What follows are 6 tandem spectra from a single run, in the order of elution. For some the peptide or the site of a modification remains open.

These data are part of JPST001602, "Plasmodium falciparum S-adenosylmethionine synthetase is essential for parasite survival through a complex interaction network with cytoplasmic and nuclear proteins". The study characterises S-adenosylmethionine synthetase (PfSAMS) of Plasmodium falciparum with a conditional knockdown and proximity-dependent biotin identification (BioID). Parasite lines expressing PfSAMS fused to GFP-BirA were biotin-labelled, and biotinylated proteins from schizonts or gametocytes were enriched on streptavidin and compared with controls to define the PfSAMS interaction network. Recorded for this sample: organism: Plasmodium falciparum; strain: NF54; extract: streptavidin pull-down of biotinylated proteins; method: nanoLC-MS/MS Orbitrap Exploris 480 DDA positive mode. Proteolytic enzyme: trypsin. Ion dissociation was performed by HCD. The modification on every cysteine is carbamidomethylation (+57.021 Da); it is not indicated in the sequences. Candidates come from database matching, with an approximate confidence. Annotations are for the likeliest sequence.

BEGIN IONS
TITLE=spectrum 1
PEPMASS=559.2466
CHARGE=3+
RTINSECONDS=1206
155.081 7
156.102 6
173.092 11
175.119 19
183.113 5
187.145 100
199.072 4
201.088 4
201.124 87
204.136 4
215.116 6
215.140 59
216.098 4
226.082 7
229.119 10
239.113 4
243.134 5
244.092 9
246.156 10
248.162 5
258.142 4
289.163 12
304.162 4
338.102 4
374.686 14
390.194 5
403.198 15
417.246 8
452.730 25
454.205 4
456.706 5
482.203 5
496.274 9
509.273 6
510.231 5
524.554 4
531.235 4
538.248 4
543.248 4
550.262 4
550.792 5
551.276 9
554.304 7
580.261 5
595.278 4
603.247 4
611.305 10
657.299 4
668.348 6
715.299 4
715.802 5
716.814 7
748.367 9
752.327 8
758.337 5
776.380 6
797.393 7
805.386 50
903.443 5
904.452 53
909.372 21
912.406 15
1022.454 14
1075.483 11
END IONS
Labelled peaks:
175.12,y1
304.16,y2
417.25,y3
554.30,y4
668.35,y5
797.39,y6
1075.48,y8
538.25,y8^2
229.12,b2
390.19,y6-18^2
715.30,y11-18^2
715.80,y11-17^2
201.12,a2
Possible sequences: {"DIENEYDENHLER": "high"}

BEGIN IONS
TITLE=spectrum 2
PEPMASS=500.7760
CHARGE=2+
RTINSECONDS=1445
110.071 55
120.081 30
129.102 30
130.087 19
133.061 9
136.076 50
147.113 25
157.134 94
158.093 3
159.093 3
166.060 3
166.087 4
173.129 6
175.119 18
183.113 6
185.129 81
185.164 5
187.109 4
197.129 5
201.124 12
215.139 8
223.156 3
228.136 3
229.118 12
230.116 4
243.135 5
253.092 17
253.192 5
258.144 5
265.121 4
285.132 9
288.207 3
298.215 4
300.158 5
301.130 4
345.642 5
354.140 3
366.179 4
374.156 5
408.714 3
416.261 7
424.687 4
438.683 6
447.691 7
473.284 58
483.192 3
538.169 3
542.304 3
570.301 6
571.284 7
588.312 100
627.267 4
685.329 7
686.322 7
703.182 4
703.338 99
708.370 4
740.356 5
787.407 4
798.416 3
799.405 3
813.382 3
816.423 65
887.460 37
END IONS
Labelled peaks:
147.11,y1
703.34,y6
816.42,y7
408.71,y7^2
887.46,y8
185.13,b2
298.22,b3
129.10,y1-18
130.09,y1-17
685.33,y6-18
686.32,y6-17
798.42,y7-18
799.41,y7-17
157.13,a2
159.09,immonium W
Possible sequences: {"LALWEGPSK": "low"}

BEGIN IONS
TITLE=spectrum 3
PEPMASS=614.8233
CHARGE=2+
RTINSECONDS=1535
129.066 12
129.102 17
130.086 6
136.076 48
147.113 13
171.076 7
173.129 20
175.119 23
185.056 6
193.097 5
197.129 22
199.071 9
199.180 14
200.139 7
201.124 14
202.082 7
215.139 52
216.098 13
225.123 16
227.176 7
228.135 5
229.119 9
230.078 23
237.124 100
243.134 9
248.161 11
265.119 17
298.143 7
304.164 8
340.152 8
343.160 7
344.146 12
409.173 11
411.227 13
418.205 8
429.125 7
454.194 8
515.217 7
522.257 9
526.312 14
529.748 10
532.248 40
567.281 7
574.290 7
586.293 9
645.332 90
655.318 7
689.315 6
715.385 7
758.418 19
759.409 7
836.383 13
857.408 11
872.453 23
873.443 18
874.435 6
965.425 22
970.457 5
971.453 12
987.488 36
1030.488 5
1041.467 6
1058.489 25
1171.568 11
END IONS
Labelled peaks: no ion series assigned
Possible sequences: no peptide assigned
Seems to contain ions of: TNDDLLLSNSEDHTIR/3 at m/z 614.97, with y1 175.12, b2 216.10, y4 526.31, y7 857.41, y8 971.45, y9 1058.49, y10 1171.57

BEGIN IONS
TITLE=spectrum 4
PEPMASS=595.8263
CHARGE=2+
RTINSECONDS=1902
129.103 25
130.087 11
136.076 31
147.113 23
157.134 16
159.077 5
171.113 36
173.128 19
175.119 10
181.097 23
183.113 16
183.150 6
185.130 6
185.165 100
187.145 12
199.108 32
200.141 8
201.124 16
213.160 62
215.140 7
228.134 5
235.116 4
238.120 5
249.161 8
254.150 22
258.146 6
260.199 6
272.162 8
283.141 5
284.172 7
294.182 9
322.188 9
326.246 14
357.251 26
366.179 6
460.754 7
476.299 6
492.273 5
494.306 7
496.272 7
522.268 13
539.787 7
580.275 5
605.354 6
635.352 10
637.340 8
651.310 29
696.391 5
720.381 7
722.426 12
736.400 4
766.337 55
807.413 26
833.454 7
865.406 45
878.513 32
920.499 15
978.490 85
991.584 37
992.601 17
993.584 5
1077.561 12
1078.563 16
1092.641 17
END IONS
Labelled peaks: no ion series assigned
Possible sequences: no reliable match

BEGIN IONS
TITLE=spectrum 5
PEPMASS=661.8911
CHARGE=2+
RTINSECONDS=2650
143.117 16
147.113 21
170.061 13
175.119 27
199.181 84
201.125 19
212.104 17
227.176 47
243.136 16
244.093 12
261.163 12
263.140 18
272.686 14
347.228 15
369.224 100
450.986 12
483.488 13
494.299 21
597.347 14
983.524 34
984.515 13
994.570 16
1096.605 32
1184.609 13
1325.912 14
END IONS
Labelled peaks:
147.11,y1
347.23,y3
494.30,y4
983.52,y8
1096.61,y9
227.18,b2
199.18,a2
201.13,LS internal
Possible sequences: {"ILINDFLFLSK": "fairly high"}

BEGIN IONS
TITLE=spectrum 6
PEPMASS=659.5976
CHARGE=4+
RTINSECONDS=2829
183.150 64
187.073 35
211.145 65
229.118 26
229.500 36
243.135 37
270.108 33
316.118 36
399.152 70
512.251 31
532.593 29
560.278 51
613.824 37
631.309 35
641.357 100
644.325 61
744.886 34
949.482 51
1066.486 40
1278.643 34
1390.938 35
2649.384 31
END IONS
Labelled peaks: no ion series assigned
Possible sequences: unassigned